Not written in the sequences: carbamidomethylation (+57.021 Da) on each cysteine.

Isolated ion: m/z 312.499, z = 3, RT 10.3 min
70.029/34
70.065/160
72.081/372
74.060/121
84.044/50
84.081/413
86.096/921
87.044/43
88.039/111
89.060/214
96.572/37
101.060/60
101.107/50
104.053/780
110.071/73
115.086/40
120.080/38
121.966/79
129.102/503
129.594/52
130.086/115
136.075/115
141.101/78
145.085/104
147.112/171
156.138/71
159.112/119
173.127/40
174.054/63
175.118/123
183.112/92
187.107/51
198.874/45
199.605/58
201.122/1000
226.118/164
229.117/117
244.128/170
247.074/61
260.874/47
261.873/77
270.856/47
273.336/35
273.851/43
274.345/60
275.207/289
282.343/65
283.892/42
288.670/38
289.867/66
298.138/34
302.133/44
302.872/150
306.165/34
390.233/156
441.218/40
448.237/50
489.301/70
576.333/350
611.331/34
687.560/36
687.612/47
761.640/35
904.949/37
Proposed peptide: MDLSVDKK, very strong, 99%
PTMs: none; Elemental formula: C39H70N10O14S; Backbone bonds with an ion: 6 of 7; Observed mass: 934.475 Da; Order taken from the database: M1-D2
Peaks accounted for: 72.08 (Imm-V), 74.06 (y1++), 84.08 (Imm-K-NH3), 86.10 (Imm-L/I), 88.04 (Imm-D), 101.11 (Imm-K), 104.05 (Imm-M), 129.10 (y1-H2O), 129.59 (y2-NH3++), 130.09 (y1-NH3), 147.11 (y1), 173.13 (int LS-CO), 183.11 (int LS-H2O), 187.11 (y3-NH3++), 201.12 (int LS), 229.12 (int DL), 244.13 (int DK), 247.07 (b2), 275.21 (y2), 288.67 (y5++), 302.13 (int SVD), 390.23 (y3), 489.30 (y4), 576.33 (y5)

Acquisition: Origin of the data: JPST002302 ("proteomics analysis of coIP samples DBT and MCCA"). The analysed material came from Mus musculus. Conditions of this sample: genotype: wild type; treatment: anti-DBT antibody pull-down. Proteins were subjected to digestion with trypsin. Setup: Q Exactive, HCD.